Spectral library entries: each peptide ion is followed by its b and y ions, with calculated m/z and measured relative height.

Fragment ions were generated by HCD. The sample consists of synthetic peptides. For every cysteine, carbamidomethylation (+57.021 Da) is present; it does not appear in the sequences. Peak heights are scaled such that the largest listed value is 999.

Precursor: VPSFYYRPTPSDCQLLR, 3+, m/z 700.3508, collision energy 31
175.119 312 y1
197.128 338 b2
284.160 325 b3
288.203 91 y2
431.229 25 b4
494.748 7 y8(2+)
556.282 83 b9(2+)
594.292 23 b5
671.848 73 y11(2+)
689.376 106 y5
705.838 9 b12(2+)
753.380 101 y12(2+)
804.403 80 y6
834.912 331 y13(2+)
849.883 15 b14(2+)
891.435 51 y7
908.446 449 y14(2+)
913.457 9 b7
951.962 999 y15(2+)
988.488 94 y8
1000.488 549 y16(2+)
1010.509 22 b8
1111.557 43 b9
1208.610 13 b10

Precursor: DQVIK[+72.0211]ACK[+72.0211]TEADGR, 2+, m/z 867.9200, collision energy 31
175.119 130 y1
232.140 384 y2
244.093 999 b2
343.161 622 b3
347.167 98 y3
418.204 59 y4
456.245 135 b4
547.247 93 y5
648.295 126 y6
656.361 77 b5
659.321 6 b10(2+)
727.398 12 b6
848.411 76 y7
1087.545 6 b8
1317.635 4 b10
1491.747 3 y12

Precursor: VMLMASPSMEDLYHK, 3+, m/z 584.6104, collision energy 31
147.113 554 y1
231.116 991 b2
284.172 344 y2
338.177 22 y5(2+)
344.200 141 b3
402.698 10 y6(2+)
447.235 274 y3
468.218 50 y7(2+)
511.734 64 y8(2+)
560.261 999 y9(2+)
560.319 158 y4
603.777 292 y10(2+)
633.310 31 b6
639.295 166 y11(2+)
675.346 138 y5
704.815 32 y12(2+)
804.389 160 y6
935.429 107 y7
1022.461 189 y8
1119.514 681 y9
1206.546 239 y10
1277.583 224 y11
1408.624 31 y12

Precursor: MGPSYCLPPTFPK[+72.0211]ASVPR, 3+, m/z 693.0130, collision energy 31
175.119 440 y1
186.124 60 y3(2+)
265.158 21 y5(2+)
272.172 651 y2
286.122 69 b3
371.240 160 y3
413.743 737 y7(2+)
458.272 266 y4
487.277 114 y8(2+)
529.309 505 y5
586.327 106 y10(2+)
634.854 273 y11(2+)
729.425 121 y6
826.478 999 y7
852.943 13 y14(2+)
906.385 11 b8
973.547 94 y8
1074.594 58 y9
1104.485 23 b10
1171.647 126 y10
1268.700 110 y11
1348.606 6 b12

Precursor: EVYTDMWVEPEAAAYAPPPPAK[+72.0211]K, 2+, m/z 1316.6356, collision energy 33
229.118 99 b2
392.182 49 b3
608.256 66 b5
612.372 290 y5
709.424 242 y6
806.477 999 y7
1479.784 131 y14